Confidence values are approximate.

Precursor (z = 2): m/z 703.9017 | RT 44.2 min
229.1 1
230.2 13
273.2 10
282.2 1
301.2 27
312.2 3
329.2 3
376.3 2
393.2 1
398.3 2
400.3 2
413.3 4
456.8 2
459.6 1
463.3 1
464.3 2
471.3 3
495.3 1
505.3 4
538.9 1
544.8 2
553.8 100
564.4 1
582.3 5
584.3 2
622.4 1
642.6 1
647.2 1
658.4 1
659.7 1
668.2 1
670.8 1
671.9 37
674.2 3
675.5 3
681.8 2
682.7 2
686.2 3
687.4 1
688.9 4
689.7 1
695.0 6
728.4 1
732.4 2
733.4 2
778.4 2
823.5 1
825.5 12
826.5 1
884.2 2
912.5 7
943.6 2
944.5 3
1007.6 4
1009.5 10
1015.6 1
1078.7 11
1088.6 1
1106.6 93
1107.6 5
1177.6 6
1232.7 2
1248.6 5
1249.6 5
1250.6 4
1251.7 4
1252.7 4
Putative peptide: [+229.1629]-APPSPGSLAAPGR
Confidence in the match: 99%
PTMs: a TMT 6/10/11-plex tag on the N-terminus
Calculated mass: 1405.7881 Da
Precursor mass error: +0.6 ppm
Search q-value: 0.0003
Organism: Homo sapiens
Precursor neutral mass: 1405.789 Da
Order taken from the database: P5-L8, P11-G12
Identified fragments: y12^2 = 553.8, y12 = 1106.6, b1 = 301.2, y9 = 825.5, b10 = 1078.7, y11 = 1009.5, a1 = 273.2, y10 = 912.5, p-H2O^2 = 695.0, y12+i = 1107.6, b4 = 582.3, b9 = 1007.6, y9^2 = 413.3, y11^2 = 505.3, y3-NH3 = 312.2, y3 = 329.2, y5 = 471.3, y12-H2O^2 = 544.8, y4 = 400.3, b12 = 1232.7, y9+i = 826.5

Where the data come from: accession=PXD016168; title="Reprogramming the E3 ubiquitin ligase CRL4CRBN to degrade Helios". Organism of origin: Homo sapiens. Recorded for this sample: run type: fraction series; strain: Jurkat; material: cells; health: T-cell acute lymphoblastic leukemia cell line; time: 4 hours; tmt channels: vehicle (DMSO) x3, ALV1 1 µM, ALV2 1 µM; fraction: 7. Digestion: trypsin. Precursors were fragmented using CID; instrument: Orbitrap Fusion Lumos. Fragments were measured at unit resolution, so match them within 0.5 m/z.